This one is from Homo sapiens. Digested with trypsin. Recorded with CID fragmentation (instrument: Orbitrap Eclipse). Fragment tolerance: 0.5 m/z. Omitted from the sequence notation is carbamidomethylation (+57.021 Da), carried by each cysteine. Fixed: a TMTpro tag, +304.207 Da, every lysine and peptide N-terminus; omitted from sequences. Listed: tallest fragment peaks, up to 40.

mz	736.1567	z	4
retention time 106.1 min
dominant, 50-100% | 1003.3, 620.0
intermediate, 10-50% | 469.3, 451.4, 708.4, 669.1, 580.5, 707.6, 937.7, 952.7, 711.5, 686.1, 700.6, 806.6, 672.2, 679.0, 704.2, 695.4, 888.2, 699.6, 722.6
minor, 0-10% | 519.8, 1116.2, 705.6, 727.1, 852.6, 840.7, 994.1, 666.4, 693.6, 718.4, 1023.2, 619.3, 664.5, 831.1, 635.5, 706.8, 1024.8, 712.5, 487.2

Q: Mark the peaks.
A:
y1	451.4
y2	580.5
y3	711.5
y4	840.7
y5	937.7
y5++	469.3
y6++	519.8
y11++	852.6
b4	705.6
b6++	620.0
b10++	888.2
b11++	952.7
b12++	1003.3
b14++	1116.2
y3-H2O	693.6
b12-H2O++	994.1
b5 or b9++	806.6
y3 13C	712.5

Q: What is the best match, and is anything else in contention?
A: VLSTTKPFEYETPEMEK (firm)